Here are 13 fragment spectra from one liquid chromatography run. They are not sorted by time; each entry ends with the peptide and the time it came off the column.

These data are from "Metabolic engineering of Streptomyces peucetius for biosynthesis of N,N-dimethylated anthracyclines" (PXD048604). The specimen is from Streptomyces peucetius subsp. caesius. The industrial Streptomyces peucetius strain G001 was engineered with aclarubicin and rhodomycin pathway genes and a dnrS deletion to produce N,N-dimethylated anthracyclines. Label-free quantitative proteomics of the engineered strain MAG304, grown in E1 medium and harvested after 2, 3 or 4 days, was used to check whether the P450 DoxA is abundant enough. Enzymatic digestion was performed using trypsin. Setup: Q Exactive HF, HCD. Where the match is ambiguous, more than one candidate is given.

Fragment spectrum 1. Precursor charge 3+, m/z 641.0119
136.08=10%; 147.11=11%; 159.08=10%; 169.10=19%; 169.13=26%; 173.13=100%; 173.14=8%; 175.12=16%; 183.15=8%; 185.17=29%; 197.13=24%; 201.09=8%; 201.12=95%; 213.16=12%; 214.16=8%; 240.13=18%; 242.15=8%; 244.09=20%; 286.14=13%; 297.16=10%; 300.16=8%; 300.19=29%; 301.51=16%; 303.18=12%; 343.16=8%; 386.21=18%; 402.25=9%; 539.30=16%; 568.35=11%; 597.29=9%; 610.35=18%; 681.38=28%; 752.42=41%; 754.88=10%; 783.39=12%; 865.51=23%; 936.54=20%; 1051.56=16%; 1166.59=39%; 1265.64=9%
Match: TVVIGDAVDDALAAAHVGAR - 99%
Peak annotations:
mz,ion
173.13,a2
175.12,y1
185.17,internal-VI-28
201.12,b2
213.16,internal-VI
244.09,internal-GDA
286.14,internal-IGD
297.16,y6-17^2
300.16,internal-DAL
300.19,b3
303.18,y3
343.16,internal-GDAV
402.25,y4
539.30,y5
610.35,y6
681.38,y7
752.42,y8
754.88,y16^2
865.51,y9
936.54,y10
1051.56,y11
1166.59,y12
1265.64,y13
Recorded at 59.3 min

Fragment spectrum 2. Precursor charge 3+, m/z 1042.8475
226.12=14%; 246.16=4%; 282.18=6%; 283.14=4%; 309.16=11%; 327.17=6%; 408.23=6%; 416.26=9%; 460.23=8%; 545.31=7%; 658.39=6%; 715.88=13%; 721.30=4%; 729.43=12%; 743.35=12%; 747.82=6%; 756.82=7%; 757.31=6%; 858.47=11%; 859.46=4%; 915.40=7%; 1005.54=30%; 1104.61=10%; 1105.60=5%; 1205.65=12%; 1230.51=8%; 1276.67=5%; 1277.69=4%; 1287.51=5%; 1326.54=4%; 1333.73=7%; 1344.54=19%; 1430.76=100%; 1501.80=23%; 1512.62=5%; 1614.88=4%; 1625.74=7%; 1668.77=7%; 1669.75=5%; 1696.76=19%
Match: TAMRPADGDEGEGGPALAPGATVFEAIEAVAR - 99%
Peak annotations:
mz,ion
226.12,internal-GPA
246.16,y2
282.18,internal-PAL
283.14,internal-GGPA
327.17,internal-PGAT
416.26,y4
460.23,b4
545.31,y5
658.39,y6
715.88,y14^2
721.30,b15^2
729.43,y7
743.35,b7
747.82,b16-18^2
756.82,b16^2
858.47,y8
915.40,b9
1005.54,y9
1104.61,y10
1205.65,y11
1230.51,b12
1276.67,y12
1287.51,b13
1326.54,b14-18
1333.73,y13
1344.54,b14
1430.76,y14
1501.80,y15
1512.62,b16
1614.88,y16
1625.74,b17
1668.77,a18
1696.76,b18
Recorded at 66.4 min

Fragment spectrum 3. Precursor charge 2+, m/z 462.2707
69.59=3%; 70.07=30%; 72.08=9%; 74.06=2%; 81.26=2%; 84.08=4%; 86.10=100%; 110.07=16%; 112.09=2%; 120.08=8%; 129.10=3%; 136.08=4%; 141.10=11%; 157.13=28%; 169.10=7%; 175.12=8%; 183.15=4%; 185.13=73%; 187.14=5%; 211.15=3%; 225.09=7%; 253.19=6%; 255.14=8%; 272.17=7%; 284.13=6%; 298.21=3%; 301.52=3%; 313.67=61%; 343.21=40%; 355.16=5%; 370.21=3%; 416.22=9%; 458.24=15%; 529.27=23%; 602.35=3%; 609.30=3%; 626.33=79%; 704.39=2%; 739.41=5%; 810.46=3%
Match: LAEQLPPR - 90%
Peak annotations:
mz,ion
70.07,immonium P
86.10,immonium L/I
112.09,immonium R-17
157.13,a2
175.12,y1
183.15,internal-LP-28
185.13,b2
211.15,internal-LP
255.14,y2-17
272.17,y2
370.21,y6^2
739.41,y6
Recorded at 34.3 min

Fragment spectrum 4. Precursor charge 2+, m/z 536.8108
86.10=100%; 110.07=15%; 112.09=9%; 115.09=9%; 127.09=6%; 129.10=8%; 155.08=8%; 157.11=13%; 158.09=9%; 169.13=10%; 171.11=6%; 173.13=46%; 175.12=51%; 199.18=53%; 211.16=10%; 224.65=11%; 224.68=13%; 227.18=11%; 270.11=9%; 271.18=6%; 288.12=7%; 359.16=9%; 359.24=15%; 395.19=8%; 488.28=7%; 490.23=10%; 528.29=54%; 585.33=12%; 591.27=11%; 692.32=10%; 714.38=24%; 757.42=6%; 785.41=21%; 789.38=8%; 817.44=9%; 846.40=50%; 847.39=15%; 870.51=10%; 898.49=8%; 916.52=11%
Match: RVTVEEAIR - 99%
Peak annotations:
mz,ion
86.10,immonium L/I
112.09,immonium R-17
157.11,y1-18
158.09,y1-17
175.12,y1
271.18,y2-17
359.24,y3
488.28,y4
528.29,prec-17^2
585.33,b5
714.38,b6
757.42,a7
785.41,b7
817.44,y7
870.51,a8
898.49,b8
916.52,y8
Recorded at 26.1 min

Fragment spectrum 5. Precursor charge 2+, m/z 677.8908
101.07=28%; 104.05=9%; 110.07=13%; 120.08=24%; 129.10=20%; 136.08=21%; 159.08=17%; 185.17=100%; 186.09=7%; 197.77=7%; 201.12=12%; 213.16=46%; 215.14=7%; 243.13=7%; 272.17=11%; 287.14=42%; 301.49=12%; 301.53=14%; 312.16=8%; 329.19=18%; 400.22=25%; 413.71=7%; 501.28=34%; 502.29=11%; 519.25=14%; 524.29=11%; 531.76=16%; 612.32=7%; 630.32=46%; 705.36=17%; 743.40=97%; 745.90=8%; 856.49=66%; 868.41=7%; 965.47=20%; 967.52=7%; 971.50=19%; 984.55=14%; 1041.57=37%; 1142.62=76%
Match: LVTGQILETAGPR - 99%
Peak annotations:
mz,ion
101.07,immonium Q
159.08,internal-TG
185.17,a2
186.09,internal-GQ
201.12,internal-VT
213.16,b2
215.14,internal-LE-28
243.13,internal-LE
272.17,y2
287.14,internal-TGQ
312.16,y3-17
329.19,y3
501.28,y5
630.32,y6
743.40,y7
856.49,y8
967.52,y9-17
984.55,y9
1041.57,y10
1142.62,y11
Likely co-fragmented peptide: YMHNYNFPPYSVGETGR [z=3] - y5 519.25, y7 705.36, y8 868.41, y9 965.47
Recorded at 41.5 min

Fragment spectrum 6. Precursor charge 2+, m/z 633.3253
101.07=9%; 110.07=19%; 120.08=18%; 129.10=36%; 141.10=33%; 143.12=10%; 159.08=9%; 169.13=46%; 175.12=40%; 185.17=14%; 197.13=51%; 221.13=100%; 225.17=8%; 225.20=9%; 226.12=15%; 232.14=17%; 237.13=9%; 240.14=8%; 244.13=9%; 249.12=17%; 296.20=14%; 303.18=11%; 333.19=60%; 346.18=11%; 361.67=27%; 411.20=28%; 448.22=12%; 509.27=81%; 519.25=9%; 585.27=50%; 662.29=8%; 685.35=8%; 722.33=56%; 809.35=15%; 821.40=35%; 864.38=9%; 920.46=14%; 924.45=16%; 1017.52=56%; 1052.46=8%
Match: TFPVVHHDGTR - 99%
Peak annotations:
mz,ion
110.07,immonium H
120.08,immonium F
159.08,internal-GT
169.13,internal-PV-28
175.12,y1
197.13,internal-PV
221.13,a2
237.13,internal-VH
249.12,b2
296.20,internal-PVV
333.19,y3
346.18,b3
361.67,y6^2
411.20,y7^2
448.22,y4
509.27,y9^2
585.27,y5
722.33,y6
821.40,y7
920.46,y8
1017.52,y9
Recorded at 22.0 min

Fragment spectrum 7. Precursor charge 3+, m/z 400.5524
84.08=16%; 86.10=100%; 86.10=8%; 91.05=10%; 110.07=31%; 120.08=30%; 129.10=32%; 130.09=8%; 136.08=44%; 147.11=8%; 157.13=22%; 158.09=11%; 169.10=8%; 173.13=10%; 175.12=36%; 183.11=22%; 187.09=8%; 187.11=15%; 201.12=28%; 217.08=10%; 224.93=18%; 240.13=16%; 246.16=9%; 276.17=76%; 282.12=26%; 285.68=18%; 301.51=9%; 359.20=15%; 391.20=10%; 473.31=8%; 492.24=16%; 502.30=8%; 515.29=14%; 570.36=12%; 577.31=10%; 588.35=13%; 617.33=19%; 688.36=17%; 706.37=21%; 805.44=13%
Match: LGSHVTITDTR - 99%
Peak annotations:
mz,ion
86.10,immonium L/I
110.07,immonium H
158.09,y1-17
173.13,internal-VT-28
175.12,y1
183.11,internal-VT-18
201.12,internal-VT
217.08,internal-TD
240.13,b3-18
276.17,y2
282.12,internal-GSH
391.20,y3
492.24,y4
577.31,b6-18
688.36,y6-18
706.37,y6
805.44,y7
Recorded at 24.5 min

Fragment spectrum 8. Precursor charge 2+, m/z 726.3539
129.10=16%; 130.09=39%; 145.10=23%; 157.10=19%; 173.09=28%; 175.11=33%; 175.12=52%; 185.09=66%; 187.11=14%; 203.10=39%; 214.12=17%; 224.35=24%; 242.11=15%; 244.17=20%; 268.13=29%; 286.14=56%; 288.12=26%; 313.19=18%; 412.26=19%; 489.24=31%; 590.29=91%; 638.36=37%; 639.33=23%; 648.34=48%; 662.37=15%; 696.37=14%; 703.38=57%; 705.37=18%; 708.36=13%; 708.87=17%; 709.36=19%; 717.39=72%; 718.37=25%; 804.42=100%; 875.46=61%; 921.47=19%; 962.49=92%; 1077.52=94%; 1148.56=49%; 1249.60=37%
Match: TTTADSATITAQDR - 99%
Peak annotations:
mz,ion
145.10,internal-TA-28
173.09,internal-TA
175.11,a2
175.12,y1
185.09,b2-18
203.10,b2
286.14,b3-18
288.12,internal-TAD
489.24,y4
590.29,y5
703.38,y6
804.42,y7
875.46,y8
962.49,y9
1077.52,y10
1148.56,y11
1249.60,y12
Recorded at 22.5 min

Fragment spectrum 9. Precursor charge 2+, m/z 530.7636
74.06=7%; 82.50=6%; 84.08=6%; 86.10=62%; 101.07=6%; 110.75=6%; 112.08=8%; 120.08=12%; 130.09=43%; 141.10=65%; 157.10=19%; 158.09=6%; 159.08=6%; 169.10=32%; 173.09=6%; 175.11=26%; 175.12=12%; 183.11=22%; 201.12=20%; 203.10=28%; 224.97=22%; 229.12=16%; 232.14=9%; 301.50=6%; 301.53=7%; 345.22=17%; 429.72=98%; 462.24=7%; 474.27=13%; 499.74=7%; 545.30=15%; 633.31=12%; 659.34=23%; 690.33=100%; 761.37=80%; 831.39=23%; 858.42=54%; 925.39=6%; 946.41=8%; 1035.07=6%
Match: TTPAGGNTWR - 99%
Peak annotations:
mz,ion
74.06,a1
141.10,internal-PA-28
158.09,y1-17
169.10,internal-PA
175.11,a2
175.12,y1
203.10,b2
429.72,y8^2
462.24,y3
633.31,y5
690.33,y6
761.37,y7
858.42,y8
Recorded at 23.0 min

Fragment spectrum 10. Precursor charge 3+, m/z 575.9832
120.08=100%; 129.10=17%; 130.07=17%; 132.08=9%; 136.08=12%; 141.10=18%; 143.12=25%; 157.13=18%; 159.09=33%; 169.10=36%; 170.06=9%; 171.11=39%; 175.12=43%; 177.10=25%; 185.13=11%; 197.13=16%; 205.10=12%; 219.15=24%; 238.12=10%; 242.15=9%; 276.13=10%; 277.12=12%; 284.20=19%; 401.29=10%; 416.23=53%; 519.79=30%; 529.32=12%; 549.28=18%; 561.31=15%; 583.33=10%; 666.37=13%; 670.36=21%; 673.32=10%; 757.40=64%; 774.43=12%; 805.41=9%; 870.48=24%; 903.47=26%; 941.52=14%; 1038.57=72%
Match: LGLAGFEPAISSGHLTR - 99%
Peak annotations:
mz,ion
120.08,immonium F
141.10,internal-PA-28
143.12,a2
157.13,internal-LA-28
169.10,internal-PA
171.11,b2
175.12,y1
177.10,internal-GF-28
185.13,internal-LA
205.10,internal-GF
242.15,internal-GLA
276.13,internal-AGF
277.12,internal-FE
284.20,b3
519.79,y10^2
583.33,y5
670.36,y6
757.40,y7
870.48,y8
941.52,y9
1038.57,y10
Recorded at 50.6 min

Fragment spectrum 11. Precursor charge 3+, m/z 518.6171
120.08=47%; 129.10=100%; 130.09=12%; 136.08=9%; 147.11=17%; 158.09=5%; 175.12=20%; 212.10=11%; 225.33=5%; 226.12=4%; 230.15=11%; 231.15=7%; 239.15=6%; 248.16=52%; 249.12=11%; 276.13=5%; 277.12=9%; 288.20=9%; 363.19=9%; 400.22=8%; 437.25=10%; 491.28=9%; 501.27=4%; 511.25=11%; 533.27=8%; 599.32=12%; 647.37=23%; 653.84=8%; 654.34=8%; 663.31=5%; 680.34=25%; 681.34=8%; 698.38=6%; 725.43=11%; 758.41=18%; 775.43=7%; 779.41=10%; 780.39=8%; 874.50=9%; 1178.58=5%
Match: KFEAGFVQGVKDTK - 99%
Peak annotations:
mz,ion
120.08,immonium F
129.10,y1-18
130.09,y1-17
147.11,y1
230.15,y2-18
248.16,y2
249.12,internal-FE-28
276.13,internal-AGF
277.12,internal-FE
363.19,y3
400.22,internal-GVKD
491.28,y4
533.27,b5
647.37,y6
653.84,b12^2
654.34,b12^2+i
663.31,b6-17
680.34,b6
758.41,y7-17
775.43,y7
779.41,b7
874.50,y8
Recorded at 30.4 min

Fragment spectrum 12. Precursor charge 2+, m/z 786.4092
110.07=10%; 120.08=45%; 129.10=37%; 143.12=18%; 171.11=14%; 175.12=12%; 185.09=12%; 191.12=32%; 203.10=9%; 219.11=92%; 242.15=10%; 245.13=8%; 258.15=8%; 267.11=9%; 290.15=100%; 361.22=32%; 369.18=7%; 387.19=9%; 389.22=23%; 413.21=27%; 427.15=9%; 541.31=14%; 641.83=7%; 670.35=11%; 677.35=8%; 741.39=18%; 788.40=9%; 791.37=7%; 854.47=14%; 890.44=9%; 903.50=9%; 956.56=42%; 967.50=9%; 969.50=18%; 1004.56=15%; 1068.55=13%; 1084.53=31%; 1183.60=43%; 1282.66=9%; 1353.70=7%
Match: FAAVVDDIAEKHEK - 99%
Peak annotations:
mz,ion
110.07,immonium H
120.08,immonium F
129.10,y1-18
143.12,internal-AV-28
171.11,internal-AV
191.12,a2
219.11,b2
242.15,internal-AAV
258.15,y2-18
267.11,internal-HE
290.15,b3
361.22,a4
389.22,b4
413.21,y3
541.31,y4
641.83,y11^2
670.35,y5
677.35,y12^2
741.39,y6
854.47,y7
969.50,y8
1084.53,y9
1183.60,y10
1282.66,y11
1353.70,y12
Recorded at 33.5 min

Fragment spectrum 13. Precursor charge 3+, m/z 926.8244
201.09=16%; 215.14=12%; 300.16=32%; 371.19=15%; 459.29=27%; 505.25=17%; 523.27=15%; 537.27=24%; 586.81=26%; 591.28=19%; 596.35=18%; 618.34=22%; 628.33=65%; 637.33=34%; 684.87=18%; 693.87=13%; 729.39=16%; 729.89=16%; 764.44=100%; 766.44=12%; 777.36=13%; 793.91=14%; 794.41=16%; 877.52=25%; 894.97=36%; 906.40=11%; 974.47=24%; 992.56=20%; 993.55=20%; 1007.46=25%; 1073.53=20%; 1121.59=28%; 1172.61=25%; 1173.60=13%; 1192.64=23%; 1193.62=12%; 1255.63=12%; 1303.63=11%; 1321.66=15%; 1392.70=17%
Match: DALAEVTHHVVTLAEAEDLPAHGAALK - 99%
Peak annotations:
mz,ion
201.09,internal-AE
215.14,internal-TL
300.16,b3
371.19,b4
459.29,y5
505.25,internal-PAHGAA
537.27,b10^2
586.81,b11^2
596.35,y6
628.33,b12-18^2
637.33,b12^2
684.87,b13-18^2
693.87,b13^2
729.39,b14^2
729.89,b14^2+i
764.44,y8
793.91,b15^2
794.41,b15^2+i
877.52,y9
974.47,b9
992.56,y10
1073.53,b10
1121.59,y11
1172.61,b11
1192.64,y12
1255.63,b12-18
1321.66,y13
1392.70,y14
Recorded at 60.2 min